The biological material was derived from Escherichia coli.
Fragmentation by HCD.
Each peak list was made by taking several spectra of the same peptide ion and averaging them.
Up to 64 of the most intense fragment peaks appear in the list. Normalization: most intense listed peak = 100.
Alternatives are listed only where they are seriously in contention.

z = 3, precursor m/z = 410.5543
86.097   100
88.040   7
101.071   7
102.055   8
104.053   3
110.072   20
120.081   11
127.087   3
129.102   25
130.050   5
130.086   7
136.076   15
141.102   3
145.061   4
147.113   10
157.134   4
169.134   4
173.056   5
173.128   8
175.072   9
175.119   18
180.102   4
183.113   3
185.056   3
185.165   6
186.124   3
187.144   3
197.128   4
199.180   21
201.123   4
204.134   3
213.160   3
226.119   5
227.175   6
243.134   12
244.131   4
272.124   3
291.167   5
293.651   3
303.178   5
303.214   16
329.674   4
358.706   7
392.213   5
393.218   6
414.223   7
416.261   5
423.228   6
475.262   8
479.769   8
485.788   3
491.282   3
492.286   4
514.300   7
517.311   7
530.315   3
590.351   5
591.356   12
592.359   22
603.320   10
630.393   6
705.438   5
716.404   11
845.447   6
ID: N(deam)SGPDKLTLQR
P(correct): 98%
PTMs: deamidation on N1
Formula: C51H88N16O19
Explained intensity: 32%
Bonds covered: 7 of 10
What each peak is:
ion	m/z
immonium L/I	86.097
y(1)	175.119
a(2)	175.072
y(4)	517.311
immonium Q	101.071
a(1)	88.040
y(9)^2	514.300
y(5)	630.393
y(2)	303.178
y(3)	416.261
y(8)^2	485.788
b(2)-18	185.056
Probable second peptide in the scan: DGVIEIQGDKR, charge 3, m/z 410.55; its peaks: b(2) 173.056, b(3) 272.124, y(2) 303.214, y(4) 475.262, y(5) 603.320, y(6) 716.404, y(7) 845.447